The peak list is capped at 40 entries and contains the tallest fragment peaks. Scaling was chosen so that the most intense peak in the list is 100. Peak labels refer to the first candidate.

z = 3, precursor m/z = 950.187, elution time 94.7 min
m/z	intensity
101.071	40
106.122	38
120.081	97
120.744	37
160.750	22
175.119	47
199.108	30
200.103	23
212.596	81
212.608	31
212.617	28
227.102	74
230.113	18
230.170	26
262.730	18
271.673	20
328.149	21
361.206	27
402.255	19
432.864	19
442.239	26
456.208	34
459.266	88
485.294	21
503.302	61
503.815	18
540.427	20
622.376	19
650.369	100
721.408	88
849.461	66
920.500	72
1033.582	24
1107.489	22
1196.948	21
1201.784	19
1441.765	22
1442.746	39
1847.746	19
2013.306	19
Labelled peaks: 175.119 y1, 459.266 y4, 1441.765 y13, 402.255 b2, 503.302 b3, 650.369 b4, 721.408 b5, 849.461 b6, 920.500 b7, 1033.582 b8, 442.239 y4-NH3, 485.294 b3-H2O, 622.376 a4, 199.108 int PE-CO, 200.103 int AQ, 227.102 int PE, 230.113 int TQ, 328.149 int PET, 456.208 int PETQ, 101.071 imm. Q, 120.081 imm. F, 230.170 intact tag
Rank 1: (tmt)-TATFAQALQFVPETQVSLLDNGLR
Reliability: 90%
Modifications: a TMT 6/10/11-plex tag on the N-terminus | Molecular formula: C125[13C]4H207N32[15N]O39 | Intensity explained: 67% | Backbone bonds with an ion: 10 of 23 | Order taken from the database: T1-A2, Q9-V11, P12-D20, N21-L23

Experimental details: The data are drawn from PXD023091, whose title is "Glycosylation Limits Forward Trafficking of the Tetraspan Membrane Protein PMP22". The sample material stems from Homo sapiens. Recorded for this sample: strain: HEK293; material: cell lysate; treatment: anti-myc co-immunoprecipitation (PMP22 bait); extract: anti-myc immunoprecipitate; method: TMT 6-plex, MudPIT LC-MS/MS. Digestion enzyme: trypsin. The data were collected using HCD fragmentation.